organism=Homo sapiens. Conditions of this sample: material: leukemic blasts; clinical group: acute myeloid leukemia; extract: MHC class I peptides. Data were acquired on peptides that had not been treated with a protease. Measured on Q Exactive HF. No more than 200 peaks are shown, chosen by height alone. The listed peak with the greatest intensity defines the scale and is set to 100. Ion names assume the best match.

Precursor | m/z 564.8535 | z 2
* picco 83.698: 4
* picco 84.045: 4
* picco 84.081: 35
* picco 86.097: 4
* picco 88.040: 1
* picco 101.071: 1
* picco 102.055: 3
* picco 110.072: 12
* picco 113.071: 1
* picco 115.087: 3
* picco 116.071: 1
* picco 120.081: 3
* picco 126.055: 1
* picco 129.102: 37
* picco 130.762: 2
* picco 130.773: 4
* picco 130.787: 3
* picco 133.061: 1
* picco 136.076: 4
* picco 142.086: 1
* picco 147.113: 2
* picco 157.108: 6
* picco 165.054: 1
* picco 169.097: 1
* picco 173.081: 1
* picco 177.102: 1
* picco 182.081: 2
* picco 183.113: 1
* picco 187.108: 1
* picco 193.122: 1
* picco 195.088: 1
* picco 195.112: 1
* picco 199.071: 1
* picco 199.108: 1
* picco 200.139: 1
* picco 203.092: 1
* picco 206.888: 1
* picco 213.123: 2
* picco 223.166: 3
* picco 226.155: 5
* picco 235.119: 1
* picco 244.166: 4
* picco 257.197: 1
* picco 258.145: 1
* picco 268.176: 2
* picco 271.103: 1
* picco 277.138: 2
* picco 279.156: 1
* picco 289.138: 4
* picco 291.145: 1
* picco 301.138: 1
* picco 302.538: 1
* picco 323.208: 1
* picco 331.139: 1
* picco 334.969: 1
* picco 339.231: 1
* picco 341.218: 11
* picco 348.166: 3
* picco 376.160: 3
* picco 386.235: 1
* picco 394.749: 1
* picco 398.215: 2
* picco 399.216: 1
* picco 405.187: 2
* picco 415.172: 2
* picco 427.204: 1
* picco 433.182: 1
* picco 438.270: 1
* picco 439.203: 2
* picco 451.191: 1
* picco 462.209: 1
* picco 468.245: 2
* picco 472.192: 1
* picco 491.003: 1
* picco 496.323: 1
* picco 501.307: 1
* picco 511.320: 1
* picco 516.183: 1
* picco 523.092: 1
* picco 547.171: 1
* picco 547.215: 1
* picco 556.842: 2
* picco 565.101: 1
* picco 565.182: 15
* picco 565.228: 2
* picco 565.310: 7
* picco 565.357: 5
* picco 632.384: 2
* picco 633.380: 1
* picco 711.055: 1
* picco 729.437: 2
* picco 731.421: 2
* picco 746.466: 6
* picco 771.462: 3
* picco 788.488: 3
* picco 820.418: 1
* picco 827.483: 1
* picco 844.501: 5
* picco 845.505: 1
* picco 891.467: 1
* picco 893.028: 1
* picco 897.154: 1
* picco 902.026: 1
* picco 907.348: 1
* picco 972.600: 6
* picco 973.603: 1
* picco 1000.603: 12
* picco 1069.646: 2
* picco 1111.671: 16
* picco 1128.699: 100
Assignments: 147.113 [y1], 244.166 [y2], 341.218 [y3], 731.421 [y6], 844.501 [y7], 972.600 [y8], 632.384 [b5], 788.488 [b6], 394.749 [b6(2+)], 129.102 [y1-H2O], 226.155 [y2-H2O], 323.208 [y3-H2O], 827.483 [y7-NH3], 268.176 [b2-NH3], 771.462 [b6-NH3], 386.235 [b6-NH3(2+)], 1128.699 [precursor], 84.081 [imm(K-NH3)], 86.097 [imm(L/I)], 136.076 [imm(Y)], 845.505 [y7+i], 973.603 [y8+i]
Candidates:
#1 RKLAYRPPK | probable, 90%
Theoretical neutral mass: 1127.6927 Da; Precursor error: -0.3 ppm; Explained intensity: 53%; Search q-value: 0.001; Source protein: Cytochrome c1, heme protein, mitochondrial (CYC1, P08574); Residues: 317-325; Measured neutral mass: 1127.692 Da